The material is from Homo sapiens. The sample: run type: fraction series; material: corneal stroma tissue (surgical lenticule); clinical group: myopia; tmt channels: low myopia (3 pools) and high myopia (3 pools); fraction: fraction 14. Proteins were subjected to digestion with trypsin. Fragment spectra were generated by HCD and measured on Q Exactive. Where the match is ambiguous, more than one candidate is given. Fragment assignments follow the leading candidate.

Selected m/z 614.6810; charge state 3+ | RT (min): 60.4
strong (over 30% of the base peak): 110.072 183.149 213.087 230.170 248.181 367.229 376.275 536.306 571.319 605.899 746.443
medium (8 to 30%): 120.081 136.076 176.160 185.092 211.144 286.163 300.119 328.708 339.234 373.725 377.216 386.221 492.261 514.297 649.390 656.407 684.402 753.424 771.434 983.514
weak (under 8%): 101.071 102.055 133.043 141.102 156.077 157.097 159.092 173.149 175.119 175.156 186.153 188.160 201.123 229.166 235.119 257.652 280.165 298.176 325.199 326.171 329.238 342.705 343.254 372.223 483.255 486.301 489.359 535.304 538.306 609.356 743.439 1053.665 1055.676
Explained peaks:
- 376.275: y1+ +K(+229.16)
- 536.306: y2+ +C(+57.02)
- 649.390: y3+ +I
- 325.199: y3++
- 746.443: y4+ +P
- 373.725: y4++
- 367.229: b1+ +(+229.16)-H
- 514.297: b2+ +F
- 257.652: b2++
- 571.319: b3+ +G
- 286.163: b3++
- 684.402: b4+ +L
- 342.705: b4++
- 771.434: b5+ +S
- 386.221: b5++
- 983.514: b7+ +PD
- 492.261: b7++
- 753.424: b5-H2O+
- 377.216: b5-H2O++
- 483.255: b7-H2O++
- 339.234: a1+
- 486.301: a2+
- 656.407: a4+
- 743.439: a5+
- 157.097: int SP-CO
- 183.149: int LP-CO
- 185.092: int SP
- 201.123: int LS
- 211.144: int LP
- 213.087: int PD
- 280.165: int LSP-H2O
- 298.176: int LSP
- 300.119: int SPD
- 326.171: int PDL
- 110.072: imm. H
- 120.081: imm. F
- 133.043: imm. C(cam)
- 230.170: intact tag
Best hit: (+229.16)-HFGLSPDLPIC(+57.02)K(+229.16)
Match confidence: 99%
Precursor error: -3.4 ppm
Bond coverage: 10 of 11
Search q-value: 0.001
Source protein: Complement factor H (CFH, P08603)
Protein's organism: Homo sapiens
Observed mass: 1841.021 Da